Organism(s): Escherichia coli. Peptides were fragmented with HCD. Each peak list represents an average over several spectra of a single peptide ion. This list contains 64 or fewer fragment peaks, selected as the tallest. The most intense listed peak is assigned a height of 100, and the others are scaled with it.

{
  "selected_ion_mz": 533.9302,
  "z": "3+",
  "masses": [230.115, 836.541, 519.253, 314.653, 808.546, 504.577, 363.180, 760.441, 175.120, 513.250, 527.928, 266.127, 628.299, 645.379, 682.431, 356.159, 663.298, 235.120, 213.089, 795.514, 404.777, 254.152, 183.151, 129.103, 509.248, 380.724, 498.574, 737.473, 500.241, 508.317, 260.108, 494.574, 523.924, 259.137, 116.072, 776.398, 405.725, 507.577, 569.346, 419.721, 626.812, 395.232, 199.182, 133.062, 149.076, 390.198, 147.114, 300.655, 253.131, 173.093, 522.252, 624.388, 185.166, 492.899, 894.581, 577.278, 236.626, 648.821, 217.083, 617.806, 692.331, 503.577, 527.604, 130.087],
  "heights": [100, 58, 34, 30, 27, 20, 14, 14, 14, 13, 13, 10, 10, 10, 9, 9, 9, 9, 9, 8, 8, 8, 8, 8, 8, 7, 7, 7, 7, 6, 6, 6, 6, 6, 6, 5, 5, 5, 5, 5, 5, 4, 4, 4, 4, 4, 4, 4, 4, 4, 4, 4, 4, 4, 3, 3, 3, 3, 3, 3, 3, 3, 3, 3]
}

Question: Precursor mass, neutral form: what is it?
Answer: First m/z − 1.00728, then × 3: 1598.769 Da.

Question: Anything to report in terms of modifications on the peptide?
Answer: None.

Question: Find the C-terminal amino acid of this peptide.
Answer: K (lysine).

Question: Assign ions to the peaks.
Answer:
y1-H2O: 129.10
y1-NH3: 130.09
y1: 147.11
b3²⁺: 173.09
b2: 217.08
b4²⁺: 230.12
b6²⁺: 356.16
y3: 390.20
precursor-H2O³⁺: 527.93
y6: 776.40

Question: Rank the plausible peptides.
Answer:
* TDKNHDLLSWNEK - 99%

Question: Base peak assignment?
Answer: Ion: b4²⁺. m/z: 230.115. Corresponds to the first 4 residues (TDKN), charge 2+.

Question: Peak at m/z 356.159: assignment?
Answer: m/z 356.159 is b6²⁺: the first 6 residues (TDKNHD), charge 2+.

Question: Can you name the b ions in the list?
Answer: b2, b3, b4 and b6.